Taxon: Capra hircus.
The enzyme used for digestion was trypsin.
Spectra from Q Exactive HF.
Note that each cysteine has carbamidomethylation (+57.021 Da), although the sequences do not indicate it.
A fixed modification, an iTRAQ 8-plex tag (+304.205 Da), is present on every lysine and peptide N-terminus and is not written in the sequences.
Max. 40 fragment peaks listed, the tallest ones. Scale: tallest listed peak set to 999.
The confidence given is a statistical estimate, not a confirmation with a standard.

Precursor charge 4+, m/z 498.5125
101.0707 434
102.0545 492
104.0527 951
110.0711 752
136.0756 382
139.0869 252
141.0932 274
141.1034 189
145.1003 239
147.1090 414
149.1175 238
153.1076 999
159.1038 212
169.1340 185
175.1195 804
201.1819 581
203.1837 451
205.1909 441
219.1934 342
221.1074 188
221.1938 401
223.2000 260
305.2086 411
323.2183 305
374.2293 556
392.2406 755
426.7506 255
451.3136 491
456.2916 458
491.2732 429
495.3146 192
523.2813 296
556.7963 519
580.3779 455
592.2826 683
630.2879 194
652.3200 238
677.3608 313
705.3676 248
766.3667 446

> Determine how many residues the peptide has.
It contains 11 residues.

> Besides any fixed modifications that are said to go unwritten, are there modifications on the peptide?
Modifications to report: none.

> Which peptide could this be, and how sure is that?
SMENIMEMNKR [almost certain, 99%]

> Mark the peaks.
y1 = 175.1195, y4^2 = 426.7506, y5^2 = 491.2732, y6^2 = 556.7963, b1 = 392.2406, b2 = 523.2813, b3 = 652.3200, b4 = 766.3667, immonium E = 102.0545, immonium M = 104.0527, whole tag = 305.2086